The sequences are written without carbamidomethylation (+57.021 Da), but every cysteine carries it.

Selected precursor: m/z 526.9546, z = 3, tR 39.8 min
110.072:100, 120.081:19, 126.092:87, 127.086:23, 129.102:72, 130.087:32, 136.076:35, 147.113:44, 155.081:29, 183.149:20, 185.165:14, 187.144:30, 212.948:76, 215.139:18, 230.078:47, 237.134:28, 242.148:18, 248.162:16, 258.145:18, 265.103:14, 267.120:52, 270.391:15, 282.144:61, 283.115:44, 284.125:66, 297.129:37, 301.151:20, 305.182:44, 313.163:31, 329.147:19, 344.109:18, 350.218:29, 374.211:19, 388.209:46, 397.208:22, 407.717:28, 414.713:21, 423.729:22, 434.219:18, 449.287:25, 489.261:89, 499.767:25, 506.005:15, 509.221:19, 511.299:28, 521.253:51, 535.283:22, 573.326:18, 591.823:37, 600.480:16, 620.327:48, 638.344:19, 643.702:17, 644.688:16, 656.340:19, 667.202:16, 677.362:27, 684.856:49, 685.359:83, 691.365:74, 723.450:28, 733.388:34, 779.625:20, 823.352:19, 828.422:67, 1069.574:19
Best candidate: LPGELAK(ac)HAVSEGTK
Probability correct: 99%
Monoisotopic mass: 1577.8413 Da
Precursor mass error: +0.4 ppm
Matched intensity: 49%
Measured neutral mass: 1577.842 Da
Interpreted peaks: 147.113 is y1 +K | 248.162 is y2 +T | 305.182 is y3 +G | 434.219 is y4 +E | 521.253 is y5 +S | 620.327 is y6 +V | 691.365 is y7 +A | 828.422 is y8 +H | 414.713 is y8^2 | 499.767 is y9^2 +K(ac) | 1069.574 is y10 +A | 535.283 is y10^2 | 591.823 is y11^2 +L | 656.340 is y12^2 +E | 684.856 is y13^2 +G | 733.388 is y14^2 +P | 489.261 is y14^3 | 397.208 is b4 | 573.326 is b11^2 | 129.102 is y1-18 | 130.087 is y1-17 | 183.149 is a2 | 258.145 is int(AVS) | 284.125 is int(PGE) | 110.072 is H immonium | 126.092 is K(ac)-17 immonium

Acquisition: The sample was prepared from Homo sapiens. The digestion used trypsin. The measurements were made on Q Exactive HF.